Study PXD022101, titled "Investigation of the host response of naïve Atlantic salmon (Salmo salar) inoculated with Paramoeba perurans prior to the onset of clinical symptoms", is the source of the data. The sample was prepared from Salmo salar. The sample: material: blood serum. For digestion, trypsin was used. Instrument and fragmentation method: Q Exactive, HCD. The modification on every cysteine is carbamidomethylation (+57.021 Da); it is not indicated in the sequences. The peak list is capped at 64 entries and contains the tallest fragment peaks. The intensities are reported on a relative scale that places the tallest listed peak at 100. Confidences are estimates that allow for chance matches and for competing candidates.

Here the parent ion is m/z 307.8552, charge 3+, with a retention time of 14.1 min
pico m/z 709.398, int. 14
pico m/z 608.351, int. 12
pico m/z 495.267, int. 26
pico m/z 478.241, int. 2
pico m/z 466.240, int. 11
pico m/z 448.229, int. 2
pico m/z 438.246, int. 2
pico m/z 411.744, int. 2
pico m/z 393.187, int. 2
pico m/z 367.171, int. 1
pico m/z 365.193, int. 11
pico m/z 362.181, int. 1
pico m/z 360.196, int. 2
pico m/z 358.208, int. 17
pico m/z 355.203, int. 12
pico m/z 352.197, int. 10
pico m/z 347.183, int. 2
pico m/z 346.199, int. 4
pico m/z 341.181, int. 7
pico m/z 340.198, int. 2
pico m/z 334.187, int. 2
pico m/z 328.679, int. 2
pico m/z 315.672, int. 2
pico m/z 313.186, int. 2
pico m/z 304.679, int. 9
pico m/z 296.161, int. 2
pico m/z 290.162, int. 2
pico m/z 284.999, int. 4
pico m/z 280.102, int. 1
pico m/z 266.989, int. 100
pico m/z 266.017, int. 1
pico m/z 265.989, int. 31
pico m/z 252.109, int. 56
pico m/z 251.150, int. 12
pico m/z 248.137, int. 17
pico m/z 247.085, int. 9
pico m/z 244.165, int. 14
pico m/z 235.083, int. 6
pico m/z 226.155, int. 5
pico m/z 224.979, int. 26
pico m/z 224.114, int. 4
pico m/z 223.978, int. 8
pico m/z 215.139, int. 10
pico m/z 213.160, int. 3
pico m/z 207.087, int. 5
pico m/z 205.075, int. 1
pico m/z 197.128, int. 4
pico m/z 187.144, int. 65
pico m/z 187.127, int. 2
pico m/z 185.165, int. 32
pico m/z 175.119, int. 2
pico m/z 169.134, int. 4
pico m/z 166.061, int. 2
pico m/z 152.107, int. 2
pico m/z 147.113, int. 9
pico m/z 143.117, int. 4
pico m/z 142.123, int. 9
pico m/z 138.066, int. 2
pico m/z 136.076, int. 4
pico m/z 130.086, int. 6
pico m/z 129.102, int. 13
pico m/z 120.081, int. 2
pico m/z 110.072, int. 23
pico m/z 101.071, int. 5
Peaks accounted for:
mz,ion
110.072,imm. H
129.102,y1-H2O
130.086,y1-NH3
147.113,y1
185.165,a2
213.160,b2
226.155,y2-H2O
244.165,y2
248.137,y4^2
304.679,y5^2
334.187,TLH-H2O internal
340.198,y3-H2O
341.181,y3-NH3
346.199,y6-H2O^2
352.197,TLH internal
355.203,y6^2
358.208,y3
365.193,LHN internal
411.744,y7^2
466.240,TLHN internal
478.241,y4-NH3
495.267,y4
608.351,y5
709.398,y6
Possible sequences:
  VITLHNPK | secure, 99%
Error: -0.6 ppm
Bonds covered: 7 of 7
Protein: protein-glutamine gamma-glutamyltransferase (F13A, C0H9Z9)
Observed mass: 920.544 Da
Order not shown by the fragments: none